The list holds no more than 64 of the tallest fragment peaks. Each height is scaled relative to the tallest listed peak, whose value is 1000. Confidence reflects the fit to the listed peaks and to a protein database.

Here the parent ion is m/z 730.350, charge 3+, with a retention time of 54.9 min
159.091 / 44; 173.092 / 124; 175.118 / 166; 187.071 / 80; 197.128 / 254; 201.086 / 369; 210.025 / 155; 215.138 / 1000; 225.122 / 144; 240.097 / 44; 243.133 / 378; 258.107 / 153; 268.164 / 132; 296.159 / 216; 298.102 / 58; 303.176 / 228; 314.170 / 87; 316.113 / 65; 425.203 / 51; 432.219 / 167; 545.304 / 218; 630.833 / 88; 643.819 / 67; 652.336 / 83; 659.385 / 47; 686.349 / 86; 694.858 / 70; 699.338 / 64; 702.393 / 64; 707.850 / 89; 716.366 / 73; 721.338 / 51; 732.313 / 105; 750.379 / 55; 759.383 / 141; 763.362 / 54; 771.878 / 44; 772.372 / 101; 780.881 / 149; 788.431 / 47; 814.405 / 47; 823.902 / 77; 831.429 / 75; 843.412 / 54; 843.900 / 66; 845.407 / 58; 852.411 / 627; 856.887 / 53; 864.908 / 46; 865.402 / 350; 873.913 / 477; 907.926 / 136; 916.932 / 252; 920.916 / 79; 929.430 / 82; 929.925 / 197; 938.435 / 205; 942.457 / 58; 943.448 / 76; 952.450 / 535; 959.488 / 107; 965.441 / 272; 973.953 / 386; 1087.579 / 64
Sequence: ELAEGEEQSEKQER(+0.98)LEQR, 90%
Mods: citrullination on R14; Formula: C88H145N27O38; Calculated mass: 2188.0244 Da; Intensity explained: 66%; Cleavages seen: 15 of 17; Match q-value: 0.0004; Protein: Trichohyalin (TCHH, Q07283); Taxon: Homo sapiens; Observed mass: 2188.028 Da; Residues whose order the peaks leave open: E1-L2, S9-E10
Matched peaks: y1 (175.118) | y2 (303.176) | y3 (432.219) | y4 (545.304) | y5 (702.393) | y6 (831.429) | y7 (959.488) | y8 (1087.579) | y10^2 (652.336) | y11^2 (716.366) | y12^2 (780.881) | y13^2 (845.407) | y14^2 (873.913) | y15^2 (938.435) | y16^2 (973.953) | b2 (243.133) | b3 (314.170) | y6-NH3 (814.405) | y7-NH3 (942.457) | y10-NH3^2 (643.819) | y11-NH3^2 (707.850) | y12-H2O^2 (771.878) | y12-NH3^2 (772.372) | y14-H2O^2 (864.908) | y14-NH3^2 (865.402) | y15-H2O^2 (929.430) | y15-NH3^2 (929.925) | y16-NH3^2 (965.441) | b2-H2O (225.122) | b3-H2O (296.159) | b4-H2O (425.203) | a2 (215.138) | int AE-CO (173.092) | int EG (187.071) | int AE (201.086) | int EQ-H2O (240.097) | int EQ (258.107) | int EGE-H2O (298.102) | int EGE (316.113)

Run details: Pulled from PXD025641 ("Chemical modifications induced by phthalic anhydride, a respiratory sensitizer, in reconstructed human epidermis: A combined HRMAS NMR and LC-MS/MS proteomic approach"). Species: Homo sapiens. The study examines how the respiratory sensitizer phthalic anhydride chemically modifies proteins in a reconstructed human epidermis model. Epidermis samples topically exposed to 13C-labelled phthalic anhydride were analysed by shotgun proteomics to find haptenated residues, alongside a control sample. Conditions of this sample: material: reconstructed human epidermis. The peptides come from proteins digested with trypsin. The data come from Q Exactive HF.